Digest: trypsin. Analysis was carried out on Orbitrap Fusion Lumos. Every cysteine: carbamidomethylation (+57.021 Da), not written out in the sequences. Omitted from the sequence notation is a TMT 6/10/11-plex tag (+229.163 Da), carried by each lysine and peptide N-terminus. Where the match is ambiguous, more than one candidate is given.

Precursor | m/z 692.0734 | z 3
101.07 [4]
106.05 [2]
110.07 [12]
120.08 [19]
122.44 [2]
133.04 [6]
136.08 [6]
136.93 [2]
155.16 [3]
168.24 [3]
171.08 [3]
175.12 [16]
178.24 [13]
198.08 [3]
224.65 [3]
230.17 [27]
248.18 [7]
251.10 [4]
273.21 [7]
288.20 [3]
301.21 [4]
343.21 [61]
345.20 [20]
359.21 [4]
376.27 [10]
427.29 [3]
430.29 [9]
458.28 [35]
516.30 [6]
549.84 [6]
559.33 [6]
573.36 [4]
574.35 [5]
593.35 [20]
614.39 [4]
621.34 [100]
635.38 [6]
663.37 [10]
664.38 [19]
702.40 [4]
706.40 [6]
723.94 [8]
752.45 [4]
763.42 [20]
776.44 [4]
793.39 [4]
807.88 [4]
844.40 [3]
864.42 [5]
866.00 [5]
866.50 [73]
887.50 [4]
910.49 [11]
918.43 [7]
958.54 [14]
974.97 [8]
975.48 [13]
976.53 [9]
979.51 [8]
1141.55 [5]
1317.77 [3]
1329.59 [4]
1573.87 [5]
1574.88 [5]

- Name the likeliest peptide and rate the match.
  #1 ANTFIAELKGLDPAR: confident, 99%

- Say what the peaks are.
  866.50	b_12++
343.21	y_3
230.17	cleaved tag
120.08	Imm-F
175.12	y_1
663.37	b_4
976.53	b_7
723.94	b_9++
273.21	a_1
516.30	b_3
549.84	y_8++
887.50	y_14++
776.44	b_5
301.21	b_1
752.45	b_10++

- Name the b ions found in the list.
  b1, b3, b4, b5, b7, b9, b10 and b12.

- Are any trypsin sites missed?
  Count: 1. Location: after K9.